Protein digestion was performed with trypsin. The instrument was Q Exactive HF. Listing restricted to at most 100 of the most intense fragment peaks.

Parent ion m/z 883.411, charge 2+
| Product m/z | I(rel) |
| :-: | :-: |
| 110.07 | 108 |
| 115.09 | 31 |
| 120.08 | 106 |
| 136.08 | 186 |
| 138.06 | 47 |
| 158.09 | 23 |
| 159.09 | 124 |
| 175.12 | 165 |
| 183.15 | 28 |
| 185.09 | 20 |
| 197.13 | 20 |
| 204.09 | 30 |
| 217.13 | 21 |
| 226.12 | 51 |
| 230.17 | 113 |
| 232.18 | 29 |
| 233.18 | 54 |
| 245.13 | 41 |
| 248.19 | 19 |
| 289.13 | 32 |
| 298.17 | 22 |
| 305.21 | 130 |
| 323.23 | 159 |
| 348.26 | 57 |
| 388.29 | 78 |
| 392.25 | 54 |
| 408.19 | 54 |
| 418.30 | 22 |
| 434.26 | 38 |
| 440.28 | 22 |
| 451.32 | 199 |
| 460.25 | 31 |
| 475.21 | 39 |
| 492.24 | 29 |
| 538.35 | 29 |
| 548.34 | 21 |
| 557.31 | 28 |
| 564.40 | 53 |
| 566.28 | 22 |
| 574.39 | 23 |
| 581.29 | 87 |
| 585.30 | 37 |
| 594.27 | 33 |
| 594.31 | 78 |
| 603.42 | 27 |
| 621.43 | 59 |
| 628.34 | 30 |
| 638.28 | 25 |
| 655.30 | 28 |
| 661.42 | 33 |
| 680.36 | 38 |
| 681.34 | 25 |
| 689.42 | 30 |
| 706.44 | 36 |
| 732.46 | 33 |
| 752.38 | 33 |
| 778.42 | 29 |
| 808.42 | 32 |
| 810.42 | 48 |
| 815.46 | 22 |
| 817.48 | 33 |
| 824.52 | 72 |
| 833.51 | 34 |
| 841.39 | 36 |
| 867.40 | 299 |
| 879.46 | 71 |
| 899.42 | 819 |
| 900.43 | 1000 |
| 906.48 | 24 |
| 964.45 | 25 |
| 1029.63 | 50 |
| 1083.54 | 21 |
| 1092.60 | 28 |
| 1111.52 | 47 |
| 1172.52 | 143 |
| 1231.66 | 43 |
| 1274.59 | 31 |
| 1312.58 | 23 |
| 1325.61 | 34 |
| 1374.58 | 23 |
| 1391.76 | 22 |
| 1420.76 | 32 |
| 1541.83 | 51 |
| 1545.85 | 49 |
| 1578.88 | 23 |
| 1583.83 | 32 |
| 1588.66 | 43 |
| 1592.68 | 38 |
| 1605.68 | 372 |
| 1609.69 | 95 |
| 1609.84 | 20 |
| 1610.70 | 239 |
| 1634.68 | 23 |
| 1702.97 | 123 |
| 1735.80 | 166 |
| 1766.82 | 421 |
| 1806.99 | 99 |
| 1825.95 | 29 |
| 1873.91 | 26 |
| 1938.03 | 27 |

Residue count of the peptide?
12 amino acid residues.

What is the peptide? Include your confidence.
(+304.21)-SSDSADPFYWMR (prob. 99%)

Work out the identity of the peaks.
F immonium: 120.08
Y immonium: 136.08
y1-NH3: 158.09
W immonium: 159.09
y1: 175.12
y2-NH3: 289.13
intact tag: 305.21
b1: 392.25
internal PFY: 408.19
y3-NH3: 475.21
y3: 492.24
internal PFYW: 594.27
b3: 594.31
y4-NH3: 638.28
y4: 655.30
b4: 681.34
b5: 752.38
b6: 867.40
y6: 899.42
b7: 964.45
a8: 1083.54
b8: 1111.52
y9: 1172.52
b9: 1274.59
y11: 1374.58